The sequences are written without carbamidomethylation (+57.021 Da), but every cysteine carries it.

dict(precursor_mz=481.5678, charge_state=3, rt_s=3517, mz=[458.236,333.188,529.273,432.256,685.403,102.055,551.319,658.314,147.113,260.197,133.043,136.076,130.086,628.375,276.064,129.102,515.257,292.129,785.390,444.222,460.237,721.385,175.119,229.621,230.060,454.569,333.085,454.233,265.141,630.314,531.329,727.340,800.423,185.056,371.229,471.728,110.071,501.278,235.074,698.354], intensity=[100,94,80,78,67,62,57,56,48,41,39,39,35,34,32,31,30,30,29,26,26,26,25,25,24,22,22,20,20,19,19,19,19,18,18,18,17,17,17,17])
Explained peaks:
  458.236 b4+
  529.273 b5+
  102.055 immonium E
  551.319 y4+
  658.314 b6+
  147.113 y1+
  260.197 y2+
  136.076 immonium Y
  130.086 y1-NH3+
  129.102 y1-H2O+
  292.129 int(YQ)
  785.390 y6+
  460.237 precursor-CH4SO+++
  721.385 y6-CH4SO+
  229.621 b4++
  265.141 b5++
  727.340 b7-H2O+
  371.229 y3-NH3+
  501.278 a5+
  235.074 int(SM(+15.99))
  698.354 y5+
Top candidate: SR(+14.02)AEAESM(+15.99)YQIK - 0.45 or SRAE(+14.02)AESM(+15.99)YQIK - 0.45 or none of these - 0.10
Measured neutral mass: 1441.682 Da

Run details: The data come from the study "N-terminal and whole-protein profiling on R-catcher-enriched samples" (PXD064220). Sample origin: Homo sapiens. Conditions of this sample: material: cell line lysate, R-catcher-enriched proteins; treatment: R-catcher pull-down (N-terminal arginylation binder); extract: whole-protein tryptic digest, high-pH RPLC fractionated; fraction: high-pH fraction 03. The digesting enzyme was trypsin. Acquisition details: instrument Q Exactive, fragmentation HCD.